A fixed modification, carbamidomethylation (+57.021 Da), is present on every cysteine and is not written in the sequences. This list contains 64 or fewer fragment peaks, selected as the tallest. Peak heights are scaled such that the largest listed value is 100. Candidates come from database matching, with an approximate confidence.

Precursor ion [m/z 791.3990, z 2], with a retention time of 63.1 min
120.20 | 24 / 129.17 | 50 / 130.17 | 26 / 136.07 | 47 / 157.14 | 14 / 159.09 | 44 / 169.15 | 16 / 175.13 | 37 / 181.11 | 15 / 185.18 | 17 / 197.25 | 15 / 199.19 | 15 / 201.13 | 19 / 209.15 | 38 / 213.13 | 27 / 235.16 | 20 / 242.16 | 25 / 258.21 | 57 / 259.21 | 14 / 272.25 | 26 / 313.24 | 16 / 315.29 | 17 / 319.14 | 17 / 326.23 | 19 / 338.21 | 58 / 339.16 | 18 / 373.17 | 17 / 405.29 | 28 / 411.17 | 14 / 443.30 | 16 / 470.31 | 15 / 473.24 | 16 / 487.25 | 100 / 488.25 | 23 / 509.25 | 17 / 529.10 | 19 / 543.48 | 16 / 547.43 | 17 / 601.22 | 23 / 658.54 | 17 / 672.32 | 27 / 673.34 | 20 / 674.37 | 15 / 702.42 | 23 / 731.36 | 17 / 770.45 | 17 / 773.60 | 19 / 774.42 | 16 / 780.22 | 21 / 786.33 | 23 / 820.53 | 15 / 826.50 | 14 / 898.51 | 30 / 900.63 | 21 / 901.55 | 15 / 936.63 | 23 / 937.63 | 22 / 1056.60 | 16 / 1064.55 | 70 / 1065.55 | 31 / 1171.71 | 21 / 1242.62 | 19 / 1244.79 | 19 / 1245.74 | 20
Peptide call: TGVFLGAYATNPADGK, confident, 99%
Error: -0.0 ppm
Explained intensity: 39%
Bond coverage: 9 of 15
Taxon: Mycolicibacterium smegmatis
Observed mass: 1580.783 Da
Order not shown by the fragments: T1-G2, G6-A7, Y8-A9, P12-A13, D14-K16
Peak annotations: 120.20 -> imm(F) | 129.17 -> y1-H2O | 136.07 -> imm(Y) | 159.09 -> b2 | 258.21 -> b3 | 319.14 -> y3 | 405.29 -> b4 | 470.31 -> y5-NH3 | 487.25 -> y5 | 488.25 -> y5 isotope | 547.43 -> a6 | 601.22 -> y6 | 702.42 -> y7 | 936.63 -> y9 | 1064.55 -> y11 | 1065.55 -> y11 isotope | 1245.74 -> b13-H2O

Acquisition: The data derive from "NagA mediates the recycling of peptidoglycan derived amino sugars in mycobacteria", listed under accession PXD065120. Species sampled: Mycolicibacterium smegmatis. For digestion, trypsin was used. The mass spectrometer used for acquisition was Orbitrap Fusion. MS2 resolution: low (0.5 m/z tolerance).